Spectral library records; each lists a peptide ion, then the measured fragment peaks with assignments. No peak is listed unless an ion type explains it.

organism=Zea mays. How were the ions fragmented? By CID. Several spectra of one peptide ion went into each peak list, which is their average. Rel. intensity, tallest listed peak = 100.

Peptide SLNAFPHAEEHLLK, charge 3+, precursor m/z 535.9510
    333.149;22% [internal-NAF]
    488.754;36% [y8^2]
    510.332;20% [y4]
    528.273;12% [y9-18^2]
    564.233;9% [internal-PHAEE]
    610.815;36% [y10^2]
    639.370;14% [y5]
    646.334;28% [y11^2]
    694.346;14% [y12-18^2]
    694.843;30% [y12-17^2]
    701.290;17% [internal-PHAEEH]
    703.354;100% [y12^2]
    751.386;7% [y6-17]
    759.896;9% [y13^2]
    768.414;17% [y6]
    839.448;46% [y7]
    976.507;24% [y8]
    1073.556;73% [y9]
Reliability: very high, 99%

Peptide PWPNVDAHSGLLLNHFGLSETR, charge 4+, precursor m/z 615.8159
    256.139;36% [a2]
    284.133;47% [b2]
    426.193;12% [internal-PNVD]
    530.758;7% [y9^2]
    587.296;23% [y10^2]
    605.326;9% [y5]
    634.288;15% [internal-PNVDAH]
    635.308;18% [b12-18^2]
    662.338;82% [y6]
    694.017;24% [y19^3]
    700.851;14% [b13^2]
    726.366;100% [y20^3]
    728.888;8% [y13^2]
    772.409;18% [y14^2]
    788.389;8% [y21^3]
    809.405;60% [y7]
    840.939;26% [y15^2]
    891.419;13% [b16-17^2]
    933.962;11% [y17^2]
    983.501;18% [y18^2]
    1060.503;18% [y9]
Reliability: very high, 99%

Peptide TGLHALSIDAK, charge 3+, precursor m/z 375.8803
    218.148;47% [y2]
    308.169;78% [internal-GLH]
    333.162;37% [y3]
    379.202;100% [internal-GLHA]
    381.219;25% [a4]
    391.199;39% [b4-18]
    409.213;37% [b4]
    427.731;27% [y8^2]
    446.254;36% [y4]
    452.253;27% [a5]
    480.249;60% [b5]
    504.280;40% [y10-17^2]
    533.281;94% [y5]
    646.366;70% [y6]
    662.344;28% [b7-18]
    680.366;24% [b7]
    681.361;18% [b7 13C]
    717.407;84% [y7]
    854.465;22% [y8]
Reliability: very high, 99%